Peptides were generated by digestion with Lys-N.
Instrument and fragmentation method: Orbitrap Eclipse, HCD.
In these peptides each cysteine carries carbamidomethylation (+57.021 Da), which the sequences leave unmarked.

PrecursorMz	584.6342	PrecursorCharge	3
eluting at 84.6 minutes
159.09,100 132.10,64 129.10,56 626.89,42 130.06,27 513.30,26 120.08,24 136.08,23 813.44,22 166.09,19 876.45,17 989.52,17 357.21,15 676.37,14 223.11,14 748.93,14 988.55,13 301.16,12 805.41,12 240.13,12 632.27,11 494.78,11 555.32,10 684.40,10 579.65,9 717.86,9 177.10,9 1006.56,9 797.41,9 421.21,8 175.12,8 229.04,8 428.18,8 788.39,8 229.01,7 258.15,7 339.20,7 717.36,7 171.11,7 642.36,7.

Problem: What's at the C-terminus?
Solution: Residue: leucine or isoleucine (L/I).

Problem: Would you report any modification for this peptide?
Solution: No modification to report.

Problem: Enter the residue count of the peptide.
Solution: 15 residues long.

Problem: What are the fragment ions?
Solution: 132.10 -> y_1 | 258.15 -> b_2 | 357.21 -> b_3 | 513.30 -> b_5 | 676.37 -> b_6 | 805.41 -> b_7 | 876.45 -> b_8 | 989.52 -> b_9 | 717.86 -> b_13^2 | 240.13 -> b_2-H2O | 339.20 -> b_3-H2O | 788.39 -> b_7-NH3 | 136.08 -> imm(Y) | 159.09 -> imm(W)

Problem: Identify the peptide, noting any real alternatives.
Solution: KEVGVYEALKDDSWL (confident, 99%)

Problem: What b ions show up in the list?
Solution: b2, b3, b5, b6, b7, b8, b9 and b13.

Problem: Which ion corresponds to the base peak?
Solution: m/z 159.09 represents imm(W), namely the immonium ion of tryptophan.